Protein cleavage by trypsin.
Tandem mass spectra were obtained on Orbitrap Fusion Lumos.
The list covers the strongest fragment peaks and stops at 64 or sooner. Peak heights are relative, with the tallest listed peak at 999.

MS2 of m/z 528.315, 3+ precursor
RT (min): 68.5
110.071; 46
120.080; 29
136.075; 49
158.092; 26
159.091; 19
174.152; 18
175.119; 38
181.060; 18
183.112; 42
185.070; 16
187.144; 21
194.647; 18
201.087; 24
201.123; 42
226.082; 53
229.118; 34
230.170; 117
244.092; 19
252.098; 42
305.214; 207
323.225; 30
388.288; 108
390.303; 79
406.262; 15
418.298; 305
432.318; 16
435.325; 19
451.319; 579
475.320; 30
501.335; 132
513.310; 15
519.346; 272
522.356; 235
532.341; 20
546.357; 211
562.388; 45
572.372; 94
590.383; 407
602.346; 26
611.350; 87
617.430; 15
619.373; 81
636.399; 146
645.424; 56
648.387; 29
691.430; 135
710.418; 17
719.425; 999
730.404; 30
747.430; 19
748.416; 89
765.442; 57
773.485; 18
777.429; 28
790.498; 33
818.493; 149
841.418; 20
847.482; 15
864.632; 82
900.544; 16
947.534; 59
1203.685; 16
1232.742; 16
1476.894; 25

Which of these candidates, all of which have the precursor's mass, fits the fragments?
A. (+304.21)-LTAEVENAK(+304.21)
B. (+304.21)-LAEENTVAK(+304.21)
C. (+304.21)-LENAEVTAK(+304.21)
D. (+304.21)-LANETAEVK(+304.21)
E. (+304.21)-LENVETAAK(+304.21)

Option: A; peptide: (+304.21)-LTAEVENAK(+304.21).

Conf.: 99%
Assigned peaks:
* 201.087 = internal AE
* 201.123 = internal EV-CO
* 226.082 = internal EN-H2O
* 229.118 = internal EV
* 244.092 = internal EN
* 305.214 = intact tag
* 390.303 = a1
* 418.298 = b1
* 451.319 = y1
* 501.335 = b2-H2O
* 519.346 = b2
* 522.356 = y2
* 562.388 = a3
* 572.372 = b3-H2O
* 590.383 = b3
* 619.373 = y3-NH3
* 636.399 = y3
* 691.430 = a4
* 719.425 = b4
* 747.430 = y4-H2O
* 748.416 = y4-NH3
* 765.442 = y4
* 790.498 = a5
* 818.493 = b5
* 847.482 = y5-NH3
* 947.534 = b6